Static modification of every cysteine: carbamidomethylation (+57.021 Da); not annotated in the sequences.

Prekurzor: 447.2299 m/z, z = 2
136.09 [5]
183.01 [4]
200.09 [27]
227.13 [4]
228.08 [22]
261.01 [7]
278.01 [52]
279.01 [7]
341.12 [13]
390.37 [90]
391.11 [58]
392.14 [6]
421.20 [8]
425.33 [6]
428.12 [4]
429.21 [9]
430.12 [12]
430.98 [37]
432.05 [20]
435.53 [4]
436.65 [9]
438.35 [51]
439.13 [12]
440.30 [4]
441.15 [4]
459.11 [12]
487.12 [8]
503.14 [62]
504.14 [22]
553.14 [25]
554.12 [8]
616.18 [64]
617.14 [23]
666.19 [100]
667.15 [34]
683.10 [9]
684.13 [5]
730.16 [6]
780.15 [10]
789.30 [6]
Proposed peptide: YNILYAH, probability 0.99
PTMs: none
Elemental formula: C43H60N10O11
Calculated mass: 892.4443 Da
Precursor error: +1.1 ppm
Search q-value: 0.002
Neutral mass: 892.445 Da
Stretches of unproven order: L4-Y5, A6-H7
Fragment ions:
* 616.18 = y5
* 503.14 = y4
* 391.11 = b3
* 278.01 = b2
* 438.35 = parent-H2O^2
* 617.14 = y5 M+1
* 487.12 = b4-NH3
* 261.01 = b2-NH3
* 730.16 = y6
* 392.14 = b3 M+1
* 227.13 = y2

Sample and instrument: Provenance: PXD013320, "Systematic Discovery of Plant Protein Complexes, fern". The sample comes from Ceratopteris richardii. Conditions of this sample: run type: fraction series; material: frond extract; extract: native extract, size exclusion chromatography. Peptides were produced with trypsin as the protease. For these measurements the instrument was Orbitrap Fusion. Fragments were measured at unit resolution, so match them within 0.5 m/z.